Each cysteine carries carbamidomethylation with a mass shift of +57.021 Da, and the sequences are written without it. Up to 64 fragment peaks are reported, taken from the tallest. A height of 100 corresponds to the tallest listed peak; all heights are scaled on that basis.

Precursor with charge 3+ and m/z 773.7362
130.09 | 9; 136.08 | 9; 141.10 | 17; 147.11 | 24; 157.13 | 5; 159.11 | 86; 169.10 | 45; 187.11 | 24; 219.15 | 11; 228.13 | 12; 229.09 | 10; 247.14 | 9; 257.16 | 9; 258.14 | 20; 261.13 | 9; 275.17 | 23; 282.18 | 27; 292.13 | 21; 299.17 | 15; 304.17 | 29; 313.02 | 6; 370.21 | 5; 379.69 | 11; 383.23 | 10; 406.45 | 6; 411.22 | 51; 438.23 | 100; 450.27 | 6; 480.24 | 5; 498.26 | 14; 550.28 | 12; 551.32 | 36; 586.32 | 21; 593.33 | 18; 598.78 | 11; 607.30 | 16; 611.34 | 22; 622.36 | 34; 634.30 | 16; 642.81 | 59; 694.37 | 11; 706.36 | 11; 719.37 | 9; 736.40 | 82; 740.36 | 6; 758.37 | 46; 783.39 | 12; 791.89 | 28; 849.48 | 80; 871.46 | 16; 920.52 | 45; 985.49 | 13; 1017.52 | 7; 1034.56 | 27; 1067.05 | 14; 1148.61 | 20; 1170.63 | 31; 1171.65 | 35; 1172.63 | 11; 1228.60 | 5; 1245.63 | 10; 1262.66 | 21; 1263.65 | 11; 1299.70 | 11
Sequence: SVPALESLM(ox)LNNNALNAIYQK, very strong
PTMs: oxidation on M9; Elemental formula: C101H167N27O33S; Calculated monoisotopic mass: 2318.1940 Da; Explained intensity: 63%; Bond coverage: 11 of 20; Protein match: Leucine-rich repeat neuronal protein 1 (LRRN1, Q6UXK5); Observed mass: 2318.187 Da
Matched peaks: y3 (438.23); a2 (159.11); y6 (736.40); y7 (849.48); internal PALE (411.22); y8 (920.52); b2-H2O (169.10); y4 (551.32); y5 (622.36); internal PAL (282.18); y9 (1034.56); b2 (187.11); y1 (147.11); y2 (275.17); internal PALESL (611.34); internal YQ (292.13); y10 (1148.61); y2-NH3 (258.14); internal NAL (299.17); y19 2+ (1067.05); internal PALES (498.26); internal LN (228.13); y11-NH3 (1245.63); internal NN (229.09); imm. Y (136.08); y1-NH3 (130.09); y2-H2O (257.16); internal LM(ox) (261.13); y6-NH3 (719.37); b5-H2O (450.27); internal ALNA (370.21)

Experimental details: Taxonomy: Homo sapiens. Enzyme: trypsin. Fragmented by HCD.